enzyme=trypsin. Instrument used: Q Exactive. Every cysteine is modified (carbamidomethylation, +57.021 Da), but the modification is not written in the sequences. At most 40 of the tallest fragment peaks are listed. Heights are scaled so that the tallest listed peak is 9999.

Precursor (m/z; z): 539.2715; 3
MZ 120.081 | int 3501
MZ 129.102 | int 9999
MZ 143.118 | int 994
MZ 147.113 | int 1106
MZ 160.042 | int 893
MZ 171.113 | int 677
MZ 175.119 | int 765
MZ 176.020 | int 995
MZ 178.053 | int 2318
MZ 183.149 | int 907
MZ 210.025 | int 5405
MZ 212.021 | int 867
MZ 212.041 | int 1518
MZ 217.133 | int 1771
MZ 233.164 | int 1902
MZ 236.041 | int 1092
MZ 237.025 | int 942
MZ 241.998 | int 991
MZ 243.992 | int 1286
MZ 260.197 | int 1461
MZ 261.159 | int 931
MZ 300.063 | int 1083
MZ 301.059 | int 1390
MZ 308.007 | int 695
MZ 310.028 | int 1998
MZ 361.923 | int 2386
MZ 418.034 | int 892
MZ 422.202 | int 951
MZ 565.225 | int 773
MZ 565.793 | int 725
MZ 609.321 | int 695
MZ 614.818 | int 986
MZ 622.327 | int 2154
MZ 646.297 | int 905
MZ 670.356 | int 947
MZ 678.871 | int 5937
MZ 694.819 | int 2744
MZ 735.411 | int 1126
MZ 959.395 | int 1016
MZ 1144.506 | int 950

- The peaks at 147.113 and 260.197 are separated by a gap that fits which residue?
  The interval measures 113.084 and matches leucine or isoleucine (L/I), residue mass 113.084.

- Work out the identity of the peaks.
  147.113 (y1+ +K) | 260.197 (y2+ +L) | 959.395 (y7+) | 1144.506 (y9+ +GK) | 646.297 (y10++ +F) | 694.819 (y11++ +P) | 129.102 (y1-H2O+) | 120.081 (imm F)

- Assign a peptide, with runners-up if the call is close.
  KVPFGKTYCCDLK (very strong)